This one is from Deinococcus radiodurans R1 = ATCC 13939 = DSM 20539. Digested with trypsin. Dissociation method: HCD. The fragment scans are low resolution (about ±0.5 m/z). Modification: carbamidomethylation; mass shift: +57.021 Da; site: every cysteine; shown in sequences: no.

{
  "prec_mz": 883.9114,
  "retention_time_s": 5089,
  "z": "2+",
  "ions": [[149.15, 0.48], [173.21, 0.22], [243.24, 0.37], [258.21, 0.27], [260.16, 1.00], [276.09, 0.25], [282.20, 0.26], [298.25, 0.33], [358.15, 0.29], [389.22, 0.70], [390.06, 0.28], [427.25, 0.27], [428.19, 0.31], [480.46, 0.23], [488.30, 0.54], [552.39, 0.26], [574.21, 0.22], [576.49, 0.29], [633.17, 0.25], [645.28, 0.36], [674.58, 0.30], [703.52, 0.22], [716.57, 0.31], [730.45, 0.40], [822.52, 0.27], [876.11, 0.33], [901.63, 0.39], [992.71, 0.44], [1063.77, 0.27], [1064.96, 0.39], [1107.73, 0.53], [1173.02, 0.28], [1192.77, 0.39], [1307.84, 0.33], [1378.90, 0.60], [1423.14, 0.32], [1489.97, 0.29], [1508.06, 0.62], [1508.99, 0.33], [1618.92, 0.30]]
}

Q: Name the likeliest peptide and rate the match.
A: MQEADEAFEVEVLEK
Estimated probability: 99%

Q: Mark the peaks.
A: b2-NH3 = 243.24 | y2-H2O = 258.21 | b2 = 260.16 | y2 = 276.09 | b3 or y3 = 389.22 | y4 = 488.30 | y6 = 716.57 | y8 = 992.71 | y9 = 1063.77 | y10 = 1192.77 | y11 = 1307.84 | y12 = 1378.90 | y13-H2O = 1489.97 | y13 = 1508.06 | y13 isotope = 1508.99

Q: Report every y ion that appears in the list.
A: y2, y4, y6, y8, y9, y10, y11, y12 and y13.